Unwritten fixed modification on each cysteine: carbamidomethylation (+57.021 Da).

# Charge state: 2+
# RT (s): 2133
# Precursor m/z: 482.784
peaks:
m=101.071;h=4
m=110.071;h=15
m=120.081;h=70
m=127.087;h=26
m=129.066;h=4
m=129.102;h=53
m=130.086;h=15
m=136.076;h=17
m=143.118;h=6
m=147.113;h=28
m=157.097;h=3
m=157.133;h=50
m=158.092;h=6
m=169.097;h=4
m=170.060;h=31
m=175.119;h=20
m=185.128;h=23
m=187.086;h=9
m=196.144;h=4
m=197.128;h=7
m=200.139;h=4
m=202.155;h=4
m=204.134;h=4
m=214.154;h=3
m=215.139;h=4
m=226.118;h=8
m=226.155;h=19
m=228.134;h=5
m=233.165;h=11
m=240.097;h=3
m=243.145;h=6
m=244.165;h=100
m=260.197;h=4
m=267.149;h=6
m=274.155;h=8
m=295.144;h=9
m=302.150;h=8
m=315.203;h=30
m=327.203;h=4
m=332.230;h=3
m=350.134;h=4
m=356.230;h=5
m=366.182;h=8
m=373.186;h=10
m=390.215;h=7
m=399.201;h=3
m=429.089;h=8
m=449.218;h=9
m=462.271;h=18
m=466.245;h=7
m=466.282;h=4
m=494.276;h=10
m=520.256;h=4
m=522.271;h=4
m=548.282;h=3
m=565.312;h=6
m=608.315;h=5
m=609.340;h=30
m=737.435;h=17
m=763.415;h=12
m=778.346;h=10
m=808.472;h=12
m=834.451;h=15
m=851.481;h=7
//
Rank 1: [+43.0058]-LAKFFAPK
Estimated probability: 0.99
Mods: carbamylation on the N-terminus
Calculated monoisotopic mass: 963.5542 Da
Intensity explained: 53%
Bonds covered: 7 of 7
Precursor neutral mass: 963.553 Da
Fragment matches: immonium F at 120.081, a(1)+ at 129.102, y(1)-NH3+ at 130.086, y(1)+ at 147.113, b(1)+ at 157.097, int(AP) at 169.097, a(2)+ at 200.139, y(2)-H2O+ at 226.155, b(2)+ at 228.134, b(4)-H2O++ at 243.145, y(2)+ at 244.165, int(FF-CO) at 267.149, int(FF) at 295.144, y(3)+ at 315.203, b(3)+ at 356.230, int(FFA) at 366.182, y(4)+ at 462.271, int(AKFF) at 494.276, y(5)+ at 609.340, y(6)+ at 737.435, y(7)+ at 808.472

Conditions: Sample origin: Homo sapiens. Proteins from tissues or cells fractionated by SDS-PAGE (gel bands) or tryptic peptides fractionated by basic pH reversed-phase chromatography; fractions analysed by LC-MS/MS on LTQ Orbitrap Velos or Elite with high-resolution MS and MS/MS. Sample conditions: clinical group: histologically normal; time: adult; material: CD4+ T cells; extract: SDS-PAGE gel protein fractionation; method: gel fractionation, LTQ Orbitrap Velos; fraction: 32. The digesting enzyme was trypsin. MS2 fragmentation method: HCD.